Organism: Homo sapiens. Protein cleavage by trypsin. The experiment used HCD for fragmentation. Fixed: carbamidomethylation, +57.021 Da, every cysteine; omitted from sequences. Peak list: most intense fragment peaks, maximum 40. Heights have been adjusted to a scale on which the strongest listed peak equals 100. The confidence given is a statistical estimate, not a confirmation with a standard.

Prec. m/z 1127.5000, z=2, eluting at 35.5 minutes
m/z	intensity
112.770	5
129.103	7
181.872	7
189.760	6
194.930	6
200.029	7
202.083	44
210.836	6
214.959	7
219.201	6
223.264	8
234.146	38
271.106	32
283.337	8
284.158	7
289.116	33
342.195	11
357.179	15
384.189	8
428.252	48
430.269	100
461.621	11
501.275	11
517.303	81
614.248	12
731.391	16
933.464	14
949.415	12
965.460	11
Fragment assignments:
m/z 234.146: y2 +SK
m/z 430.269: y4 +PV
m/z 517.303: y5 +S
m/z 731.391: y7 +DV
m/z 202.083: b2 +SN
m/z 289.116: b3 +S
m/z 129.103: y1-H2O
m/z 271.106: b3-H2O
m/z 384.189: b4-H2O
m/z 614.248: b6-H2O
m/z 357.179: internal EVQ
What it could be:
1) SNSLDDSTEEVQSMDVSPVSK, probability 90%
Precursor mass error: -4.4 ppm
Backbone bonds with an ion: 6 of 20
Measured neutral mass: 2252.985 Da
Stretches of unproven order: S1-N2, L4-M14, D15-V16, P18-V19, S20-K21